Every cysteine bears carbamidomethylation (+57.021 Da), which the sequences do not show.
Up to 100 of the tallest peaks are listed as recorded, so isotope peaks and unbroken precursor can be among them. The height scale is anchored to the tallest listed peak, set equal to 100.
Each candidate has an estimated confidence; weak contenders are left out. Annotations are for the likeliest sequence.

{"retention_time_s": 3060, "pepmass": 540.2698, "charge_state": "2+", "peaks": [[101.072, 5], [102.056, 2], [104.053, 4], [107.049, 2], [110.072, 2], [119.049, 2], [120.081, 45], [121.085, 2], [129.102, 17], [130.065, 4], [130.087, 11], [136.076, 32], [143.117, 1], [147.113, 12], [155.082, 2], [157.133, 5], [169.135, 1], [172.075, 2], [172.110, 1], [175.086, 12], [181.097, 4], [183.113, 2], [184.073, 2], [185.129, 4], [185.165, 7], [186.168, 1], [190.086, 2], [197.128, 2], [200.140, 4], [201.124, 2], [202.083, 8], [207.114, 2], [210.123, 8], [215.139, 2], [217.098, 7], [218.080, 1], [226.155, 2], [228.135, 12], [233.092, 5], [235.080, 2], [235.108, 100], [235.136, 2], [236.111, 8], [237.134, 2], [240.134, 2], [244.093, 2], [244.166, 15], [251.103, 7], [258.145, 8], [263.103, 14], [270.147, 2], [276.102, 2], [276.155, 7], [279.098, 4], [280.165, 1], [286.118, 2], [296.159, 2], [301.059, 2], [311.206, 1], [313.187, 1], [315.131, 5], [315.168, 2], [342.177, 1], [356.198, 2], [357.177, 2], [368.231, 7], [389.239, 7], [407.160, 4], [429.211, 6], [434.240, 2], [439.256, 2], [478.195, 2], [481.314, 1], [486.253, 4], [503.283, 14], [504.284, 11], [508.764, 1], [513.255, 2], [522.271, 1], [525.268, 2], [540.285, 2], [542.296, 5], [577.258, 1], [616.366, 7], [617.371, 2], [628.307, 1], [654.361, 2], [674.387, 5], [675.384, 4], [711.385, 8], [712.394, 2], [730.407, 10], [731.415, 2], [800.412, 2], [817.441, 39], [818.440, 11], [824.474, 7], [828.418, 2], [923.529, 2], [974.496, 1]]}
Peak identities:
147.113 → y1
276.155 → y2
389.239 → y3
503.283 → y4
616.366 → y5
730.407 → y6
817.441 → y7
263.103 → b2
577.258 → b5
129.102 → y1-H2O
130.087 → y1-NH3
258.145 → y2-H2O
486.253 → y4-NH3
800.412 → y7-NH3
235.108 → a2
184.073 → internal SN-H2O
200.140 → internal NI-CO
202.083 → internal SN
228.135 → internal NI
315.168 → internal SNI
342.177 → internal NIN
357.177 → internal NLE
429.211 → internal SNIN
102.056 → E immonium
120.081 → F immonium
121.085 → F immonium iso1
236.111 → a2 iso1
617.371 → y5 iso1
731.415 → y6 iso1
818.440 → y7 iso1
Best candidate: DFSNINLEK (confidence 99%)
Modifications: none
Mass error: -4.1 ppm
Bonds covered: 7 of 8
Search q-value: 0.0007
Protein: Iron-dependent hydrogenase (CD630_08930, Q18A87)
Position in protein: 488-496
Protein's organism: Clostridioides difficile
Neutral mass: 1078.525 Da

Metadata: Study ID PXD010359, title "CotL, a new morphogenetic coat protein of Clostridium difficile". Source organism: Clostridioides difficile 630. Sample details: strain: 630; material: spores; extract: total spore proteins, urea 8 M. The proteins had been digested by trypsin. MS2 spectra: HCD, acquired on Q Exactive HF.